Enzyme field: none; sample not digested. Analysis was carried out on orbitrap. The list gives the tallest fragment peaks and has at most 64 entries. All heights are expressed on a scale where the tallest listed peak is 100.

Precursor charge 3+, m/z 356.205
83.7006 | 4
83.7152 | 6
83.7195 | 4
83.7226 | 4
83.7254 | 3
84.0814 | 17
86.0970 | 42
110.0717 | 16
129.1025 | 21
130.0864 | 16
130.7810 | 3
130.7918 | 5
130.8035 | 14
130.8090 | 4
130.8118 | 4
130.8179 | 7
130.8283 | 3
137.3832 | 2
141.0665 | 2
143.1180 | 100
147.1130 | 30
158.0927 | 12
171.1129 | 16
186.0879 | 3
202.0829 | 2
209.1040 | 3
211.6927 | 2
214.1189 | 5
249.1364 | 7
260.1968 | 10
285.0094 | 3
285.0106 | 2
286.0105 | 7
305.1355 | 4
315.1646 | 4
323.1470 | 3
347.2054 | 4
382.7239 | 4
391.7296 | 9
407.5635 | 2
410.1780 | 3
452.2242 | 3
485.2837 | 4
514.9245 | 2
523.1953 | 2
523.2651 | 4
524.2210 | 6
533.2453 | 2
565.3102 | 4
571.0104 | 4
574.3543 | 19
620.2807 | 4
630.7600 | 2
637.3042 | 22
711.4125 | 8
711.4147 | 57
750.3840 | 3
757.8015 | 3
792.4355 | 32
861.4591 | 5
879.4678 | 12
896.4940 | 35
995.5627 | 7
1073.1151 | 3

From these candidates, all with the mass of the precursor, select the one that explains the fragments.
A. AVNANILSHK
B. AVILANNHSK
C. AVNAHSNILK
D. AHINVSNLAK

Answer: C
b and y ion matches: 6 for A, 4 for B, 8 for C and 3 for D.

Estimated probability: 0.99
Peak labels:
mz,ion
84.08,Imm-K-NH3
86.10,Imm-L/I
110.07,Imm-H
129.10,y(1)-H2O
130.09,y(1)-NH3
143.12,a(2)
147.11,y(1)
158.09,internal NA-CO
171.11,b(2)
186.09,internal NA
202.08,internal SN
209.10,internal AH
214.12,internal VN
260.20,y(2)
315.16,internal SNI
323.15,internal NAH
347.21,y(6)-H2O 2+
382.72,y(7)-H2O 2+
391.73,y(7) 2+
410.18,internal NAHS
452.22,internal HSNI
574.35,y(5)
711.41,y(6)
879.47,y(8)-NH3
896.49,y(8)
995.56,y(9)